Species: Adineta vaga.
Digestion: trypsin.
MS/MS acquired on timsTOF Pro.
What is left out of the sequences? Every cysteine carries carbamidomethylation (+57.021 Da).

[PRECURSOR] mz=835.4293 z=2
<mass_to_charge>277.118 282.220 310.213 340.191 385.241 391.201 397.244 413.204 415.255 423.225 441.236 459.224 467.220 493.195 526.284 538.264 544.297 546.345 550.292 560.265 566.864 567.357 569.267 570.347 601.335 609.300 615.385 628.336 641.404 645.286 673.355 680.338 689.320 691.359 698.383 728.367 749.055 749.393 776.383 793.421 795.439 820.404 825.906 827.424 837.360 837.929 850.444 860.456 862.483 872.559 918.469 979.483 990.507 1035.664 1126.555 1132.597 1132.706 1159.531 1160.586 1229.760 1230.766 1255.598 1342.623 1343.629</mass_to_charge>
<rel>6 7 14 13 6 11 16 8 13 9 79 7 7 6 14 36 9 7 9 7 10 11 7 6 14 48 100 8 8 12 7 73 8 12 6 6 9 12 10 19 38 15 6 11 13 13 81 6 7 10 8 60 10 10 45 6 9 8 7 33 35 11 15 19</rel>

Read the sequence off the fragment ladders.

Precursor m/z 835.4293 at 2+ works out to 1668.844 Da neutral mass.

y series, C-terminal end first, starting from the mass of water plus a proton (19.018):
y? 391.201: +372.183 = a stretch of undetermined residues
y? 538.264: +147.063 = F
y? 609.300: +71.036 = A
y? 680.338: +71.038 = A
y? 793.421: +113.083 = L/I
y? 850.444: +57.023 = G
y? 979.483: +129.039 = E
y? 1126.555: +147.072 = F
y? 1255.598: +129.043 = E
y? 1342.623: +87.025 = S
Between the last y ion and the whole peptide (MH+): 327.23 = a stretch of undetermined residues

b-ion ladder, read starting at the N-terminus, from a single proton (1.007):
b? 415.255: +414.248 = a stretch of undetermined residues
b? 544.297: +129.042 = E
b? 691.359: +147.062 = F
b? 820.404: +129.045 = E
b? 990.507: +170.103 = a gap, perhaps A + V, or G + L/I
b? 1132.597: +142.090 = tentatively A + A

That gives [327.23 Da]SEFEGLAAF[372.183 Da]; these steps do not settle the rest. Any L could be I.

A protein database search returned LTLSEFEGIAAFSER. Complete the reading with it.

327.23: LTL, 327.216 by calculation
372.183: SER, 372.176 by calculation
Peptide mass: 1668.836 Da (calculated).

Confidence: very strong
Matched peaks: 391.201 y3, 538.264 y4, 609.300 y5, 680.338 y6, 793.421 y7, 850.444 y8, 979.483 y9, 1126.555 y10, 1255.598 y11, 1342.623 y12, 728.367 y13^2, 415.255 b4, 544.297 b5, 691.359 b6, 820.404 b7, 990.507 b9, 1132.597 b11, 776.383 y7-NH3, 310.213 b3-H2O, 397.244 b4-H2O, 526.284 b5-H2O, 673.355 b6-H2O, 277.118 int EF, 493.195 int SEFE, 1343.629 y12 iso1